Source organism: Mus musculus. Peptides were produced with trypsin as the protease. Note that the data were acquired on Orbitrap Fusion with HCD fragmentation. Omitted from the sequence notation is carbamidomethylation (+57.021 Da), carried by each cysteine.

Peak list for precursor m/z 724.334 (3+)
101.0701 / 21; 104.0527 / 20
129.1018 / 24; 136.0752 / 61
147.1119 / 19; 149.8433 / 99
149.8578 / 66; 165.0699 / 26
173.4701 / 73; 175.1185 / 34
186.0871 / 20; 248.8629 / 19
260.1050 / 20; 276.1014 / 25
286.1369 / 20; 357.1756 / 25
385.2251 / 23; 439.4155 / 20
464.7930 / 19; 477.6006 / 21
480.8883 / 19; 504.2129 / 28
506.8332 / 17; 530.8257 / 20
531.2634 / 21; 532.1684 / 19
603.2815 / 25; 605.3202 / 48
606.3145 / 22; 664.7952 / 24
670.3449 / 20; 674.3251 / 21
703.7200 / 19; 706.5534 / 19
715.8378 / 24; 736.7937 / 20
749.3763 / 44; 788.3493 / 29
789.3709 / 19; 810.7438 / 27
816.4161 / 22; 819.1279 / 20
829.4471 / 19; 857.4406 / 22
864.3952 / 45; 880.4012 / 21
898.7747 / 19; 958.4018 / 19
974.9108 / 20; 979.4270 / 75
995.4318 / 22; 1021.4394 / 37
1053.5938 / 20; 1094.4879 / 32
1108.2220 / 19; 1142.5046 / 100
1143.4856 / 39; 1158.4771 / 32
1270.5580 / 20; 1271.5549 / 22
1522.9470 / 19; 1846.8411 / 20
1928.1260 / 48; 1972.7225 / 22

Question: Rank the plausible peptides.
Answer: M(ox)QEVVANLQYDDGSGMK(gg)R (confidence 0.99)

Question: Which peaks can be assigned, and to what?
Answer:
y1	175.1185
y4	605.3202
y6	749.3763
y7	864.3952
y8	979.4270
y9	1142.5046
y10	1270.5580
b2	276.1014
b4	504.2129
b5	603.2815
b6	674.3251
b7	788.3493
y3-NH3	531.2634
QEV internal	357.1756
imm Q	101.0701
imm M	104.0527
imm Y	136.0752
y10 isotope	1271.5549

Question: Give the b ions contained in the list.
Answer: b2, b4, b5, b6 and b7.

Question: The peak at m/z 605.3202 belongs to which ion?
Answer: Identity of m/z 605.3202: y4 - the last 4 residues (GMKR), charge 1+.

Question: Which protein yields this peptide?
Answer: DNA damage-binding protein 1 (Ddb1, Q3U1J4), residues 1105 to 1122.